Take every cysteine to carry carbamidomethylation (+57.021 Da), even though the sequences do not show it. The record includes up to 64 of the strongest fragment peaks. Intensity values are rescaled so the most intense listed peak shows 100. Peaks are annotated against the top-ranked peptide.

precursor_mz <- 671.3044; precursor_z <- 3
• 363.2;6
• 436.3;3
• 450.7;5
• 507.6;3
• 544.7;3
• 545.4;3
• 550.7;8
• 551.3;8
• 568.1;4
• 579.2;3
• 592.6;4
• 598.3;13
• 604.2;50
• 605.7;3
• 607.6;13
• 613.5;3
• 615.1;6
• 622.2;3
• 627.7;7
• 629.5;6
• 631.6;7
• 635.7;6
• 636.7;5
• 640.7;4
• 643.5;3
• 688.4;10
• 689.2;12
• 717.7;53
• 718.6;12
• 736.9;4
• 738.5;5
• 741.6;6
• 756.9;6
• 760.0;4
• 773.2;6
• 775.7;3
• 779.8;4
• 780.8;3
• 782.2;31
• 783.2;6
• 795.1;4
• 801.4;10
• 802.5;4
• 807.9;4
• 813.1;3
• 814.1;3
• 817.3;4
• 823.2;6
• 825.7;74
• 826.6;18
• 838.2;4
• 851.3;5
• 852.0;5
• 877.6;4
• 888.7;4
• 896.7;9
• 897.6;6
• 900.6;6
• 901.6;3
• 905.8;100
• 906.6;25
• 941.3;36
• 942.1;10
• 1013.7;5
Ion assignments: 436.3 y3, 551.3 y4, 688.4 y5, 801.4 y6, 900.6 y7, 1013.7 y8, 607.6 y10++, 689.2 y11++, 717.7 y12++, 782.2 y13++, 825.7 y14++, 905.8 y15++, 604.2 y15+++, 941.3 y16++, 363.2 b3, 579.2 b5, 896.7 y15-H2O++, 802.5 y6 isotope, 901.6 y7 isotope
ID: MACSEGYLSIVIHDTCR [99%]
Modifications: only the fixed ones
Monoisotopic mass: 2010.8962 Da
Precursor mass error: -2.4 ppm
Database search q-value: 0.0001
Protein match: Albumin (ALB, P19121)
Residues: 474-490
Species: Gallus gallus
Neutral mass: 2010.891 Da

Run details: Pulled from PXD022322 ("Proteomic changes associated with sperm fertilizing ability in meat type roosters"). The specimen is from Gallus gallus. Sperm proteins separated by SDS-PAGE, gel slices reduced, alkylated, trypsin digested; nanoLC (C18, 90 min gradient) on LTQ Orbitrap Velos, positive DDA, CID, triplicate injections. The sample: material: spermatozoa. Cleaved with trypsin. What were the spectra measured on? LTQ Orbitrap Velos. The fragment scans are low resolution (about ±0.5 m/z).